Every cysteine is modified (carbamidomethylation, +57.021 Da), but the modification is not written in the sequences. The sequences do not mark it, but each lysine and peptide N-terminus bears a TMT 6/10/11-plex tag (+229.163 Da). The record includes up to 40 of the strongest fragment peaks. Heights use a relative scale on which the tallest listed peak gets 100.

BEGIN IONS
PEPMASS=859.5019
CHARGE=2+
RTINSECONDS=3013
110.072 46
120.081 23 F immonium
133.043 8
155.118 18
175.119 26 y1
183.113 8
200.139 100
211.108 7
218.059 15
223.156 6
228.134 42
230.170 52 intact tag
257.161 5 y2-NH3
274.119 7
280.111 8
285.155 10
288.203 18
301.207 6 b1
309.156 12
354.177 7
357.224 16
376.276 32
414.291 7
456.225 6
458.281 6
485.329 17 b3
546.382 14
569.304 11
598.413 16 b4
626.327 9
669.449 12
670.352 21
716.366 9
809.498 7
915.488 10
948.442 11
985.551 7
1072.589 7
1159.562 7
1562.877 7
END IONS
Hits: {"AAILGFTSPVWAVR picked at isotope +1": "very low, 35%", "FSHDLTLE(+14.02)RK": "very low, 15%", "something else": "low, 50%"}
Observed mass: 1716.989 Da (M+1 peak)

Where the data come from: The sample under study is from Mus musculus. Experimental condition: strain: C57BL/6 background; material: tibialis anterior muscle; health: mixed: healthy and Duchenne muscular dystrophy models; time: 16 weeks of age; multiplexed genotypes: wild type, mdx, mdx52 (3 mice each); fraction: IEF fraction 25. The protease here was trypsin. Fragmentation was carried out by HCD, with Q Exactive as the instrument.